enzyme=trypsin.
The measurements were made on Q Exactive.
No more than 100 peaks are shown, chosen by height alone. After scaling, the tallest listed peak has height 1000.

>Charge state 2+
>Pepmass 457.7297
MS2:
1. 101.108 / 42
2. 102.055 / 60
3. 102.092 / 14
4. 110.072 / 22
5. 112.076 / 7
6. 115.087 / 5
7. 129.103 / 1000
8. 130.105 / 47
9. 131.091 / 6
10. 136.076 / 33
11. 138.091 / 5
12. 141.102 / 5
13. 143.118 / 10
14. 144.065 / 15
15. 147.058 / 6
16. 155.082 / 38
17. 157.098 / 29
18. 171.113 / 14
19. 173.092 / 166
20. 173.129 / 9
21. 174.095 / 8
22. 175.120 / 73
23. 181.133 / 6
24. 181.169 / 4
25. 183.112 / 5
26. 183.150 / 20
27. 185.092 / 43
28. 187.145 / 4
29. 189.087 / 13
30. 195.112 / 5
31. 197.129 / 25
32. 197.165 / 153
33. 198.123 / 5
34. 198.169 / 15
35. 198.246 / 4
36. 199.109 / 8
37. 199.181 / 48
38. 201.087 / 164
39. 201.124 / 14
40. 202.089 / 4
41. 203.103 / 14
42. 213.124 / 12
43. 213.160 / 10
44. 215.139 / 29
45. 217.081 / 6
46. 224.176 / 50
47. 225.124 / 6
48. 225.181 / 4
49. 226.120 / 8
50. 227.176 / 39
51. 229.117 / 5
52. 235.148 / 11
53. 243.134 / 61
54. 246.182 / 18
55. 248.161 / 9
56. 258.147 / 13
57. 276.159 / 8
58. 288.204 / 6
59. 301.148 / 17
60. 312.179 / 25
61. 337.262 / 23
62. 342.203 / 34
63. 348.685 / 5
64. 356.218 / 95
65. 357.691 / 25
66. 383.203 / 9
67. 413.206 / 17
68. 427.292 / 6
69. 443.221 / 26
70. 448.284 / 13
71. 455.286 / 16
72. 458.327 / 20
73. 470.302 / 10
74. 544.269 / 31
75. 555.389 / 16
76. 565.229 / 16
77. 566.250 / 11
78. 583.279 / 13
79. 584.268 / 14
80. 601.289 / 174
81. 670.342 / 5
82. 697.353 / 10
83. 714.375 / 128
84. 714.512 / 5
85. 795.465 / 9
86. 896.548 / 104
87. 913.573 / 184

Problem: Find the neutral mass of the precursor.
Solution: Mass (neutral) 913.445 Da, computed as (m/z − 1.00728) × 2.

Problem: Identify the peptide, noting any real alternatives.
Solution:
1. AELGTMHR - very high

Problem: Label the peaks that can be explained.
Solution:
* 601.289 = y5
* 173.092 = a2
* 201.087 = b2
* 714.375 = y6
* 175.120 = y1
* 102.055 = immonium E
* 544.269 = y4
* 443.221 = y3
* 312.179 = y2
* 357.691 = y6^2
* 110.072 = immonium H
* 301.148 = y5^2
* 413.206 = y7-18^2
* 584.268 = y5-17
* 583.279 = y5-18
* 697.353 = y6-17
* 174.095 = a2 isotope
* 348.685 = y6-18^2
* 202.089 = b2 isotope